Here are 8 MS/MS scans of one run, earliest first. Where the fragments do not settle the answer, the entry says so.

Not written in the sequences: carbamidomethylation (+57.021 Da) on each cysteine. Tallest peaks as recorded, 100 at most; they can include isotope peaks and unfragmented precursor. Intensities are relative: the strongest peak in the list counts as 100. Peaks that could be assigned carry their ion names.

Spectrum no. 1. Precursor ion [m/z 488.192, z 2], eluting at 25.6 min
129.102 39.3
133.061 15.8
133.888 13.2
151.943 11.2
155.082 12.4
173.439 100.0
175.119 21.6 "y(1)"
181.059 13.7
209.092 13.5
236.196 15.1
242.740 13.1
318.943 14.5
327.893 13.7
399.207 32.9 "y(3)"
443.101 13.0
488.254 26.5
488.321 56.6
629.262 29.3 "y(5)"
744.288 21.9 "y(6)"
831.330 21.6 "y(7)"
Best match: GSSDDDHSR - 0.99
Modifications: none; From protein: Tudor domain-containing protein 6 (Tdrd6, P61407); Order taken from the database: G1-S2, H7-S8

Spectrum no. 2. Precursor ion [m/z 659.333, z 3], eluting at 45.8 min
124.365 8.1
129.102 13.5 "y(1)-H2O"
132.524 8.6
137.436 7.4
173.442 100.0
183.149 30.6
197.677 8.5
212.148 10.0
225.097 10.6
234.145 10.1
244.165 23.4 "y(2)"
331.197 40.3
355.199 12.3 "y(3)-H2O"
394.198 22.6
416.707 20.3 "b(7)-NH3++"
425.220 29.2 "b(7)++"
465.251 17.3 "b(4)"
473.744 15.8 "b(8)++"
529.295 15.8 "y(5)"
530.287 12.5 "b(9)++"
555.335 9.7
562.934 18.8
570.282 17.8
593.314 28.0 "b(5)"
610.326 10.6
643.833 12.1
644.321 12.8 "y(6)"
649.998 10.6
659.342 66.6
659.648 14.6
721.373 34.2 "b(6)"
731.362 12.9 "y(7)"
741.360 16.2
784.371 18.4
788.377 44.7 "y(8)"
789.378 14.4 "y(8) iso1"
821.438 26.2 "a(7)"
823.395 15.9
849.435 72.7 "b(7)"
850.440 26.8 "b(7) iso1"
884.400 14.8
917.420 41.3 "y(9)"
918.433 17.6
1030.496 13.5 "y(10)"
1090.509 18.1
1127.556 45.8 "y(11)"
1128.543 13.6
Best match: RPPNQQQPIEGSDGVEPK - 0.99
Modifications: none; From protein: Y-box-binding protein 2 (Ybx2, Q9Z2C8); Order taken from the database: R1-N4, G14-E16, P17-K18

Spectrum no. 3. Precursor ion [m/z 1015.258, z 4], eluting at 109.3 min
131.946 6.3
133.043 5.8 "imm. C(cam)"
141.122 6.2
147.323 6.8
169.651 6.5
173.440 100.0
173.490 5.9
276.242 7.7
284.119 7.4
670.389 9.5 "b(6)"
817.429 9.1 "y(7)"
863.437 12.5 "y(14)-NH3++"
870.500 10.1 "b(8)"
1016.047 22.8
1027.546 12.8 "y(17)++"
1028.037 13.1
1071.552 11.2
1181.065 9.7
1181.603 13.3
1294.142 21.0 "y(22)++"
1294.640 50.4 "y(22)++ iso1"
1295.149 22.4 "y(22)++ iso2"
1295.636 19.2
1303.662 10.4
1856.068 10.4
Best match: KQSVNISLSGCQPAPEGYSPTLQWQQQQVAHFSTVR via the M+1 peak - 0.60 / other - 0.40

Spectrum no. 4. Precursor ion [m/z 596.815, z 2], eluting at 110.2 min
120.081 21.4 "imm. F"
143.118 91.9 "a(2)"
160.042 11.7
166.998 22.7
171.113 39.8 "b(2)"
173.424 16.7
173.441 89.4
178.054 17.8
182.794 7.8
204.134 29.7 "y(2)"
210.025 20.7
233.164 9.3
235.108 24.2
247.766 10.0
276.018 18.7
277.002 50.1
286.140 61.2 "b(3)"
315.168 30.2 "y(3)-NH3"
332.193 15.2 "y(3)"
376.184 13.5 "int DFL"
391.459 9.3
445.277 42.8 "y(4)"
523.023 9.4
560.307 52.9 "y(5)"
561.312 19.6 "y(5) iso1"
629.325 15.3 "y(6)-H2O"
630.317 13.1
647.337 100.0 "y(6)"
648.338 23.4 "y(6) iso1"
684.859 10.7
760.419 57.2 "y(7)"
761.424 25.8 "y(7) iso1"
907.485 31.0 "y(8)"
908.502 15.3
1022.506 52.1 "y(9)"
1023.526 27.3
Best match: AVDFLSN(deam)LQGK - 0.98
Modifications: deamidation on N7; From protein: Tudor domain-containing protein 6 (Tdrd6, P61407); Order taken from the database: A1-V2, G10-K11

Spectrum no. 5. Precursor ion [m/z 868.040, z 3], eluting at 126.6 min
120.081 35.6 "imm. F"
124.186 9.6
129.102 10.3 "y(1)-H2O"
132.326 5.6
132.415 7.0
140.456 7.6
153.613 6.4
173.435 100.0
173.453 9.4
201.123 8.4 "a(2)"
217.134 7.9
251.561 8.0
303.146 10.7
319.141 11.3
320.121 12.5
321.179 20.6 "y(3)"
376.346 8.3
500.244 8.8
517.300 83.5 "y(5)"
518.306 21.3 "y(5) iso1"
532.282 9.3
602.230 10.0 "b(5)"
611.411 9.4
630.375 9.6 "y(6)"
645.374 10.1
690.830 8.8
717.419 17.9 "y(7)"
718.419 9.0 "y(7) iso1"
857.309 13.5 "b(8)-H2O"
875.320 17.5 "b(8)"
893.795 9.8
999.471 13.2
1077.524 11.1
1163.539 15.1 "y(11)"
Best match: VEEEDTGDPFGFDSDDESLPVSSK via the M+1 peak - 0.90
Modifications: none; From protein: Wings apart-like protein homolog (Wapl, Q65Z40); Order taken from the database: V1-D5, T6-D8, P9-D13, S14-E17, P20-V21, S22-K24

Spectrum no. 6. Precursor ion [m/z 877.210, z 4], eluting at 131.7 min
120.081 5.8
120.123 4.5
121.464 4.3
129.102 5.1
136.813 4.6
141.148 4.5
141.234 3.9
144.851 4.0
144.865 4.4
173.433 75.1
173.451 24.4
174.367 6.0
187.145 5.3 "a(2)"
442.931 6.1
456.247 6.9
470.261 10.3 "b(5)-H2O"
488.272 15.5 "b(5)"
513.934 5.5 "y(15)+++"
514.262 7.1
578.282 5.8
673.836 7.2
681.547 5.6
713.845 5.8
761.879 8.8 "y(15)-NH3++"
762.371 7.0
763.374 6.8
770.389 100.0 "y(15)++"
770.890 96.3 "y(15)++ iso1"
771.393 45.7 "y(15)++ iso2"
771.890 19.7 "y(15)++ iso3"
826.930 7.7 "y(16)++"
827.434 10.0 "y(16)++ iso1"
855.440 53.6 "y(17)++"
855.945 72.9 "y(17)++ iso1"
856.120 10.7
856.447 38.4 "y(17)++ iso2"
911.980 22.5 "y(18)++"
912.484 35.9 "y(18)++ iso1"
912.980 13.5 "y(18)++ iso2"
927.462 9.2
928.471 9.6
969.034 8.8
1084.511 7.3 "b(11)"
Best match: TITATPEGSPEAVDLSLIGLPPPMSQRPGSASATR via the M+1 peak - 0.60 / other - 0.40

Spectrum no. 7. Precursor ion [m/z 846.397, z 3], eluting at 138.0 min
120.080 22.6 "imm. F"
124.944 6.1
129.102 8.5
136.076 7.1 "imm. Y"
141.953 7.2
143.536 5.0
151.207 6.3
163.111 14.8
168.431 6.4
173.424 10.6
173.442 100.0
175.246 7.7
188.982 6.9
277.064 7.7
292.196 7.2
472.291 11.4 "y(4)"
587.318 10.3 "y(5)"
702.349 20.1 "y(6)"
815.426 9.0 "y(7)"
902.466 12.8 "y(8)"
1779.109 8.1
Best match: FEDVYEPYISTGSFSIN(deam)DLSPR - 0.60 / other - 0.40

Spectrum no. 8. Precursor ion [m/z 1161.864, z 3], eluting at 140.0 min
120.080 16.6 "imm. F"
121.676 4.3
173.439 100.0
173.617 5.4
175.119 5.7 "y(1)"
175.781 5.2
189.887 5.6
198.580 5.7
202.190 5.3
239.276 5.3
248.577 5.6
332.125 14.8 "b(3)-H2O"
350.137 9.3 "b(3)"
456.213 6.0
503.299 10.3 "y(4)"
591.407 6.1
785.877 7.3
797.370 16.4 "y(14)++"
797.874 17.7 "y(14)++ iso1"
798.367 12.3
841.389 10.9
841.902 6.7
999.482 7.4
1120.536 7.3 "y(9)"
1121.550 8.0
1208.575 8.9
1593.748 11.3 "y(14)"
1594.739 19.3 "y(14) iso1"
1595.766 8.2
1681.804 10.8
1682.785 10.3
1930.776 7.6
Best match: DSFIGQNSYTCMIATISPGMTSCENTLNTLR via the M+1 peak - 0.55 / other - 0.45

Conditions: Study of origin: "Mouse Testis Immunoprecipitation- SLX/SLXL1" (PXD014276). Material from Mus musculus was analysed. Sample conditions: material: testis lysate; treatment: SLX/SLXL1 antibody immunoprecipitation. Cleaved with trypsin. Fragmentation mode: HCD.